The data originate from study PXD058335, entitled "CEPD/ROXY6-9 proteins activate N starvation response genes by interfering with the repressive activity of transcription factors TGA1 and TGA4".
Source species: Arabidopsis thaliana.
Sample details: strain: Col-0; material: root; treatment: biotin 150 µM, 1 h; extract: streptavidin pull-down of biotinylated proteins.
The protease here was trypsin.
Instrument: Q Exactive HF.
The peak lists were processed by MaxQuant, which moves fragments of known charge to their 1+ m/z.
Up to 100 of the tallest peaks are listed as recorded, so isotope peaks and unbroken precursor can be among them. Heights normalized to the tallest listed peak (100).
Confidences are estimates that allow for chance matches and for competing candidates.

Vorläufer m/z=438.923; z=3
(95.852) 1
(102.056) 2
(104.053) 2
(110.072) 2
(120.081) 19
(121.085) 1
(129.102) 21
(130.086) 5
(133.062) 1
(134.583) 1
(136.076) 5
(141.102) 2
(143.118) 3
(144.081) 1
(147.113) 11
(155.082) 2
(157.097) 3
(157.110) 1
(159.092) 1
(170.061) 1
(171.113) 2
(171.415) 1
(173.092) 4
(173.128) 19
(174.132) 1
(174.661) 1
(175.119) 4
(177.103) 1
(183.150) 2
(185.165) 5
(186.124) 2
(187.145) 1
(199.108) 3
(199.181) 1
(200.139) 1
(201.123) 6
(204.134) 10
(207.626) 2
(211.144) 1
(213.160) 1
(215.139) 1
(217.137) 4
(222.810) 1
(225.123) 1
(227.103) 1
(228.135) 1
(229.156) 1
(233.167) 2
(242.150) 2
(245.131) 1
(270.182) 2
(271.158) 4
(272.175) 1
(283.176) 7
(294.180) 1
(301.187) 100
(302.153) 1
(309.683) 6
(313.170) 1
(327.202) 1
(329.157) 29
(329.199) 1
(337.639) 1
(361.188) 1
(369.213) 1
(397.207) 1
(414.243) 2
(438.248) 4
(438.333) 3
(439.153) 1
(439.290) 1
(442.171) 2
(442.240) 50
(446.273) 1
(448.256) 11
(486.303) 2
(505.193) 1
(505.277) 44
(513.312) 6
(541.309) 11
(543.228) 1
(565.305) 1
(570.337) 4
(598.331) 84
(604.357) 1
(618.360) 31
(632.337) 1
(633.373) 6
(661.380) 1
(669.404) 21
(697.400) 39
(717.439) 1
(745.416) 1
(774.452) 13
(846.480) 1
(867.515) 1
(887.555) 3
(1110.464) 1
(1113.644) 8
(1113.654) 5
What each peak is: 147.113 (y1), 204.134 (y2), 301.187 (y3), 448.256 (y4), 505.277 (y5), 618.360 (y6), 309.683 (y6²⁺), 774.452 (y8), 329.157 (b3), 442.240 (b4), 541.309 (b5), 271.158 (b5²⁺), 598.331 (b6), 697.400 (b7), 129.102 (y1-H2O), 130.086 (y1-NH3), 186.124 (y2-H2O), 283.176 (y3-H2O), 414.243 (a4), 513.312 (a5), 570.337 (a6), 669.404 (a7), 143.118 (internal IG-CO), 155.082 (internal PG), 157.097 (internal VG), 171.113 (internal IG), 185.165 (internal IV-CO), 213.160 (internal IV), 245.131 (internal FP), 270.182 (internal IVG), 327.202 (internal GVIG), 120.081 (imm. F), 121.085 (imm. F+i)
Call: RGDIVGVIGFPGK 0.99
Mods: none
Elemental formula: C60H99N17O16
Order taken from the database: R1-D3